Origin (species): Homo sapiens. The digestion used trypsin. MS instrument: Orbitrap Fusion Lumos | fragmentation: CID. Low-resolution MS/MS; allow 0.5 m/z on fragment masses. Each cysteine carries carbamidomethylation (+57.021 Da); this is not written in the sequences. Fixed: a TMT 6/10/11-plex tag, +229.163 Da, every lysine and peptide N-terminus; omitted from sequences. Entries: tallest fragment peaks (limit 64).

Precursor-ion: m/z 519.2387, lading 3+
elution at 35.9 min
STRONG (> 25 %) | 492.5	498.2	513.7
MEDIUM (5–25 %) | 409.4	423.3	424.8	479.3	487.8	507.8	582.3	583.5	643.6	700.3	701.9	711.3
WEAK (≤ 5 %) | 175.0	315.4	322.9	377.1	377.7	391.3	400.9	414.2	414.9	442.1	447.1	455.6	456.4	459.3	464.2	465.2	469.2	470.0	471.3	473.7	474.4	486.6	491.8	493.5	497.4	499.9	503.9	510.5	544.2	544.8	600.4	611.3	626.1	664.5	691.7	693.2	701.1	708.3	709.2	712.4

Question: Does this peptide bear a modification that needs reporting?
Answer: Yes, it is modified: oxidation on M2.

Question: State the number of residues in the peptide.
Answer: Residues: 10.

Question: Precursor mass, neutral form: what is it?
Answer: In daltons, 1554.694, from (m/z − 1.00728) × 3.

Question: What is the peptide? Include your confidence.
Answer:
1. CM[Oxidation]GNHELYMR (prob. 0.99)

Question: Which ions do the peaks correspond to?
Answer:
mz,ion
423.3,b(5)(2+)
424.8,y(6)(2+)
469.2,y(3)
487.8,b(6)(2+)
544.2,b(7)(2+)
582.3,y(4)
708.3,b(4)
709.2,b(4) M+1
711.3,y(5)
712.4,y(5) M+1

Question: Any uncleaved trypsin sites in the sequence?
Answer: Zero.

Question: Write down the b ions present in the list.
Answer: b4, b5, b6 and b7.